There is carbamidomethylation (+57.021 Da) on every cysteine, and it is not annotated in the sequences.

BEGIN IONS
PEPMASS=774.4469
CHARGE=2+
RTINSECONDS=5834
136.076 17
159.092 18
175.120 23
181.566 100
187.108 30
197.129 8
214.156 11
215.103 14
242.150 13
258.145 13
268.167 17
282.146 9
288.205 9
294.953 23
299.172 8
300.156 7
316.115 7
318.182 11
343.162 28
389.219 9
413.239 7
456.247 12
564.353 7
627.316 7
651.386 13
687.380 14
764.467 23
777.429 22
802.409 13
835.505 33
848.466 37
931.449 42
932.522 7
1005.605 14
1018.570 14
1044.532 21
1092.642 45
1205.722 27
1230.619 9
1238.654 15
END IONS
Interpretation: DVQLSK(ac)ALSYLLR [99%]
Monoisotopic mass: 1546.8719 Da | Backbone bonds with an ion: 10 of 12 | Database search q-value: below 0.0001 | Organism: Saccharomyces cerevisiae | Residues whose order the peaks leave open: D1-V2, Y10-L11
Identified fragments: y9 1092.642 | y7 835.505 | a2 187.108 | b3 343.162 | y10 1205.722 | y6 764.467 | y1 175.120 | immonium Y 136.076 | y8 1005.605 | b2 215.103 | b12^2 687.380 | internal SK(ac) 258.145 | y5 651.386 | internal QL 242.150 | b4 456.247 | internal QL-28 214.156 | y2 288.205 | y4 564.353

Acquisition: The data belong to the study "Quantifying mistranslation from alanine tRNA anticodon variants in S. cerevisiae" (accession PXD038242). The sample material stems from Saccharomyces cerevisiae. Recorded for this sample: material: cells; medium: medium lacking leucine and uracil. Proteolysis was carried out with trypsin. MS2 spectra: HCD, acquired on Orbitrap Eclipse.